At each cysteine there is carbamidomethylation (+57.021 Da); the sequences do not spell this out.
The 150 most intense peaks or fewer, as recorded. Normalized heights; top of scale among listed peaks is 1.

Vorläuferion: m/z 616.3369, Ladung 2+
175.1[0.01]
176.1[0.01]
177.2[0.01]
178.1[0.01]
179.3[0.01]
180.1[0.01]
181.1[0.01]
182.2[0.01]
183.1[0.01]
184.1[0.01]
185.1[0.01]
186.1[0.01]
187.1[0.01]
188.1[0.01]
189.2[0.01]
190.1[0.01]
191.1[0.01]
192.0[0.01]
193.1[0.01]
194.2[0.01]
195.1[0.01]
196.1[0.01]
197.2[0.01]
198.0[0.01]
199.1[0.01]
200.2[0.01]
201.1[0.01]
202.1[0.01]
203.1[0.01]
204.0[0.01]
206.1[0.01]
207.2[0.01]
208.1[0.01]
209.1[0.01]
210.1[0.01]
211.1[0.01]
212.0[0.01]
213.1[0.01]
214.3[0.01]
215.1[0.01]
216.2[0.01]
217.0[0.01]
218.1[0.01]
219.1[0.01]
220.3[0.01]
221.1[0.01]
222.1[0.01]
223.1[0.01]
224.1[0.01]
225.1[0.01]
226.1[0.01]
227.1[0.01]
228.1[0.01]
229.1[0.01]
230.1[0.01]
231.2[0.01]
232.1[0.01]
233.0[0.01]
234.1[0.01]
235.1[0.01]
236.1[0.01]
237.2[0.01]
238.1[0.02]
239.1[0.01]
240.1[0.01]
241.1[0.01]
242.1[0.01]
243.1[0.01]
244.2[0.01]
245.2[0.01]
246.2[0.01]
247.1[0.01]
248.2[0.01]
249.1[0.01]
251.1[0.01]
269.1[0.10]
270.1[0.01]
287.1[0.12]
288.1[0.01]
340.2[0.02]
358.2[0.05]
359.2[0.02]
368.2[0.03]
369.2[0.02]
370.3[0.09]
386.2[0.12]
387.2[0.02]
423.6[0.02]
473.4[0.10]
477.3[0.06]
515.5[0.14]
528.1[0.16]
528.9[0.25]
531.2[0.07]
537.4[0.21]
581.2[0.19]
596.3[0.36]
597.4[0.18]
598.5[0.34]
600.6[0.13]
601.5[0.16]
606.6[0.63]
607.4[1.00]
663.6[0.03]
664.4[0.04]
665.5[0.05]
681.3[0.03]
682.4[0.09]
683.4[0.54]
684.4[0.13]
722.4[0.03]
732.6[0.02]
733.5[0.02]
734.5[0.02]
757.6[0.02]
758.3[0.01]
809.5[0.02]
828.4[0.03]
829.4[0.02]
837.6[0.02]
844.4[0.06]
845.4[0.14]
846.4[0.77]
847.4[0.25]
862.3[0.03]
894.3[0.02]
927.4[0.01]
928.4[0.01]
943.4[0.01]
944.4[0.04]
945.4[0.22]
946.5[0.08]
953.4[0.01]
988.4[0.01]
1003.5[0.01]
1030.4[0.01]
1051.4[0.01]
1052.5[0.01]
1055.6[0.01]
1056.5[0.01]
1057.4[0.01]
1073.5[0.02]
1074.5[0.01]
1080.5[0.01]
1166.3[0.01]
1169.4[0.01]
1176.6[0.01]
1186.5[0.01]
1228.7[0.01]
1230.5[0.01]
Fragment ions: 238.1 [y2], 269.1 [b3-H2O], 287.1 [b3], 358.2 [a4], 368.2 [b4-H2O], 370.3 [y3], 386.2 [b4], 387.2 [b4 isotope], 473.4 [y8²⁺], 531.2 [b5-H2O], 537.4 [y9²⁺], 596.3 [y5], 597.4 [y5 isotope], 607.4 [precursor-H2O²⁺], 683.4 [y6], 684.4 [y6 isotope], 828.4 [y7-H2O], 844.4 [b8-H2O], 845.4 [b8-NH3], 846.4 [y7], 847.4 [y7 isotope], 862.3 [b8], 945.4 [y8], 946.5 [y8 isotope]
Best hit: GTQVYSPEK(+4)GR(+6) (0.99)
Mods: a SILAC label on K9 and a heavy SILAC label on R11
Chemical formula: C46[13C]6H80[2H]4N16O18
Theoretical neutral mass: 1230.6602 Da
Error: -0.8 ppm
Explained intensity: 61%
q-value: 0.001
Taxon: Homo sapiens
Order not shown by the fragments: G1-T2, P7-E8, G10-R11

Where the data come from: Sampled organism(s): Homo sapiens. Conditions of this sample: strain: 293T; material: cell lysate; extract: streptavidin affinity purification. Protease: trypsin. The measurements were made on LTQ Orbitrap Velos. Fragments were measured at unit resolution, so match them within 0.5 m/z.